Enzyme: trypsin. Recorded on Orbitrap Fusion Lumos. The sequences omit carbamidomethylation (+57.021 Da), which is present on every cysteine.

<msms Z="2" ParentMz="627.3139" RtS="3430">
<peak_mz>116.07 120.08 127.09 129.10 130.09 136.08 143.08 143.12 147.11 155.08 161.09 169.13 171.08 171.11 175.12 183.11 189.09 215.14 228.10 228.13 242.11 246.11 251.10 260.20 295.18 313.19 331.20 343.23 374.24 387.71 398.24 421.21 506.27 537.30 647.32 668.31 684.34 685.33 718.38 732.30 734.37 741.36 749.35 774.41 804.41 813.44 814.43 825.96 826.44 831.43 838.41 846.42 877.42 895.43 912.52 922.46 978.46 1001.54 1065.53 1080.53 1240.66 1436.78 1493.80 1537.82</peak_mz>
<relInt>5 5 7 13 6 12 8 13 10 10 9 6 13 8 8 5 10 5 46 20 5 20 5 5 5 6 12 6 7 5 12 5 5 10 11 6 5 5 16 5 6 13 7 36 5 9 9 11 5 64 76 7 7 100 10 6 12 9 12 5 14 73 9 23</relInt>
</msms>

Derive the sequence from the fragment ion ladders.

The precursor's neutral mass is 1252.613 Da, given m/z 627.3139 and charge 2+.

Beginning at water plus a proton (19.018), read the y ions from the C-terminus:
y1 147.11: +128.09 = K
y2 260.20: +113.09 = L/I
y3 374.24: +114.04 = N
y4 537.30: +163.06 = Y
y5 684.34: +147.04 = M(+15.99)
y6 741.36: +57.02 = G
y7 838.41: +97.05 = P
y8 895.43: +57.02 = G
y10 1065.53: +170.10 = possibly A + V, or G + L/I
The whole peptide (MH+) lies 188.09 above the last y ion, matching possibly S + T

b series read N-terminus first; origin at a proton (1.007):
b2 189.09: +188.08 = possibly S + T
b3 246.11: +57.02 = G

Given the precursor mass, the b ion at 246.11 and the y ion at 895.43 break bonds that are 113.09 apart: L/I

Putting the steps together: [188.08]GLGPGM[+15.9949]YNLK. This is not a full sequence. I and L are not distinguished.

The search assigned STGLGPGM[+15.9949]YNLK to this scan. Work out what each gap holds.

188.08 Da is ST, whose residues add up to 188.080.
Total: 1252.612 Da calculated, 1252.613 Da from the precursor.

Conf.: confident
Ion assignments: 129.10 is y1-H2O, 130.09 is y1-NH3, 136.08 is imm(Y), 147.11 is y1, 161.09 is a2, 171.08 is b2-H2O, 189.09 is b2, 228.10 is b3-H2O, 228.13 is GLG internal, 246.11 is b3, 260.20 is y2, 374.24 is y3, 537.30 is y4, 684.34 is y5, 741.36 is y6, 774.41 is y7-CH4SO, 831.43 is y8-CH4SO, 838.41 is y7, 895.43 is y8, 1001.54 is y10-CH4SO, 1065.53 is y10